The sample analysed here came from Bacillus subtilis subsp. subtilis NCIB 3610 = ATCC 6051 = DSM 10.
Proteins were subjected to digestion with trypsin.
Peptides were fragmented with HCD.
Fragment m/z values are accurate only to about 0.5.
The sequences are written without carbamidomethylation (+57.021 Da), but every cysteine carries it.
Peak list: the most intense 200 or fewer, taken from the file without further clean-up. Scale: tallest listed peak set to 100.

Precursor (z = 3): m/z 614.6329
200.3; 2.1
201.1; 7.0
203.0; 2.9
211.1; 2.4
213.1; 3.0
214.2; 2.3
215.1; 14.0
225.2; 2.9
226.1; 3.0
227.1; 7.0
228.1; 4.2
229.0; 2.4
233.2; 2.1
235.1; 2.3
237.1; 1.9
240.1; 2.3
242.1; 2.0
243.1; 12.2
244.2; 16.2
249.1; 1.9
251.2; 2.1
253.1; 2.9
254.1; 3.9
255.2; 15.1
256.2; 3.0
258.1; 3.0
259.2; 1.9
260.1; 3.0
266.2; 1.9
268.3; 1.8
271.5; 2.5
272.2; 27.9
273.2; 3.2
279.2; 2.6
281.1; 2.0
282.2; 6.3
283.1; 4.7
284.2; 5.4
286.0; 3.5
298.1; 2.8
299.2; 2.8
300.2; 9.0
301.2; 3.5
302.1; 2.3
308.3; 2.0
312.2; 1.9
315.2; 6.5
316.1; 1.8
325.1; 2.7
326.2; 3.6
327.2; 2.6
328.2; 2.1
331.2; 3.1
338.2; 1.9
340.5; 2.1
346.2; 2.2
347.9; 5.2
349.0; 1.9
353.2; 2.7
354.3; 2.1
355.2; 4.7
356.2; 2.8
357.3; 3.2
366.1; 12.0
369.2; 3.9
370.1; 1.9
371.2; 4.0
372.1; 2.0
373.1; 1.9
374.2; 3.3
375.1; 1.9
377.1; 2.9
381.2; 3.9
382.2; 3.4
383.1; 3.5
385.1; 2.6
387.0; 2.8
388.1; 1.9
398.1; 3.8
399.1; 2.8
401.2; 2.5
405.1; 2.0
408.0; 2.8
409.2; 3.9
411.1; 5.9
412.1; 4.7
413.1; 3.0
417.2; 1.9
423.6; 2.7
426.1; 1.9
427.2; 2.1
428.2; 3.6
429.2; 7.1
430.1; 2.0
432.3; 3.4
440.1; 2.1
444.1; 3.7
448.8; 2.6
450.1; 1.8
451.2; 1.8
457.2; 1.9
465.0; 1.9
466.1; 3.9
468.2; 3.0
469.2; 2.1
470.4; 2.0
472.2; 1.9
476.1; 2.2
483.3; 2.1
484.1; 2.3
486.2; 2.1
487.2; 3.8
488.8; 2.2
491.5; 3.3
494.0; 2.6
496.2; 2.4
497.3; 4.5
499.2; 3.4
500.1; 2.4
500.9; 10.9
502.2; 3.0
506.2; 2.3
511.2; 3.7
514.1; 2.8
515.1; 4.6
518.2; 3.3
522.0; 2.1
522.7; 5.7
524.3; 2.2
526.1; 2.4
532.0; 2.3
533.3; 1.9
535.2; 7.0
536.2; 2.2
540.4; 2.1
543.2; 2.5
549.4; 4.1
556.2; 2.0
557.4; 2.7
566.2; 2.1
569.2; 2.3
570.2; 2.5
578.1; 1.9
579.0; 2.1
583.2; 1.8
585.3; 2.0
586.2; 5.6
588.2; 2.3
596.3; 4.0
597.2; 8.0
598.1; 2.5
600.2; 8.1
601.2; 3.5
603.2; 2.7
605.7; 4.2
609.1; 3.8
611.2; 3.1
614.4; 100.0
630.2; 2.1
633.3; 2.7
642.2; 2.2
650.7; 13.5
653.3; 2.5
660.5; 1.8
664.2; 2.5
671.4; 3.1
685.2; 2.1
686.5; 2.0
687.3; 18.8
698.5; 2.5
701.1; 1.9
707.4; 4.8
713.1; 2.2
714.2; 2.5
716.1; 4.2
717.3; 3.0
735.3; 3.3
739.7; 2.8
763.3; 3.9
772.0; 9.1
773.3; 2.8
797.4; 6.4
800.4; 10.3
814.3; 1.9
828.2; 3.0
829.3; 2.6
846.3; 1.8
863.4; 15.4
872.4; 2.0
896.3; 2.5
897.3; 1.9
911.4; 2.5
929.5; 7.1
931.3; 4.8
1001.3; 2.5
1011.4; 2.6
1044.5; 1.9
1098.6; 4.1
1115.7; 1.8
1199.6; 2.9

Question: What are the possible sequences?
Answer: WIEITTSDVFDHNHK (confident)

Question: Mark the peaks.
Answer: 272.2 -> a2; 215.1 -> b3^2+; 650.7 -> y11^2+; 772.0 -> y13^2+; 300.2 -> b2; 429.2 -> b3; 797.4 -> y6; 282.2 -> b2-H2O; 284.2 -> y2; 707.4 -> y12^2+; 1098.6 -> y9; 381.2 -> y3-NH3; 1199.6 -> y10; 633.3 -> y5-NH3; 448.8 -> y7^2+; 1011.4 -> y8; 401.2 -> a3; 524.3 -> b4-H2O; 430.1 -> b3 M+1